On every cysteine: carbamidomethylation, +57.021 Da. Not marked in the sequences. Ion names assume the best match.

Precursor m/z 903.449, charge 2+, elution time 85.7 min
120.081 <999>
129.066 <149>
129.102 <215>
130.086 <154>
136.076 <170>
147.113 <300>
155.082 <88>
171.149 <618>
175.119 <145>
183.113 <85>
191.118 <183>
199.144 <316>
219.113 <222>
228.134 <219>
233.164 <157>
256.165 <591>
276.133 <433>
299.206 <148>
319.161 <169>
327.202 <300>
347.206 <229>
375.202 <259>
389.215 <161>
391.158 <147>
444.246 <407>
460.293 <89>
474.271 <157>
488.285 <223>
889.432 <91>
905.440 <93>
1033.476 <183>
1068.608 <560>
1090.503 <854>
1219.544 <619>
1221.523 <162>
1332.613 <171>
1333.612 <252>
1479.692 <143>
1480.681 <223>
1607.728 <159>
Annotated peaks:
- 147.11: y_1 +K
- 889.43: y_8
- 1033.48: y_10 +GS
- 1090.50: y_11 +G
- 1219.54: y_12 +E
- 1332.61: y_13 +L
- 1479.69: y_14 +F
- 199.14: b_2 +VV
- 256.17: b_3 +G
- 327.20: b_4 +A
- 474.27: b_5 +F
- 129.10: y_1-18
- 130.09: y_1-17
- 171.15: a_2
- 299.21: a_4
- 129.07: internal-GA
- 191.12: internal-AF-28
- 219.11: internal-AF
- 228.13: internal-VGA
- 276.13: internal-GAF
- 375.20: internal-VGAF
- 389.22: internal-GAFL
- 120.08: immonium F
- 1333.61: y_13 M+1
Putative peptide: VVGAFLEGGSDEENAAIK (very high, 99%)
Modified residues: none
Formula: C78H124N20O29
Calculated mass: 1804.8843 Da
Explained intensity: 71%
Backbone bonds with an ion: 9 of 17
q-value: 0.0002
Protein's organism: Chlorella vulgaris
Residues the ladder does not order: G9-S10, D11-I17

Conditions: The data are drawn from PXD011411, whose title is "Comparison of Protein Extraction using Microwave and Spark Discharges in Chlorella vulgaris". The sample was obtained from Chlorella vulgaris. The study compares protein extraction from the green alga Chlorella vulgaris by classical microwave treatment and by a self-developed spark discharge (plasma), and looks at protein modifications to judge which method is gentler. Proteins were recovered from the supernatant and the pellet, processed either directly after treatment or after 2 h incubation on ice. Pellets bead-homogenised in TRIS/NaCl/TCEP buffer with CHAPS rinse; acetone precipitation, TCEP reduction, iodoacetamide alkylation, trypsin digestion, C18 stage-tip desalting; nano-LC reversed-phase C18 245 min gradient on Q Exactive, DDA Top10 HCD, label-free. Experimental condition: material: whole cells; treatment: spark discharge; extract: pellet; time: directly processed. Protein cleavage by trypsin. Instrument: Q Exactive, HCD.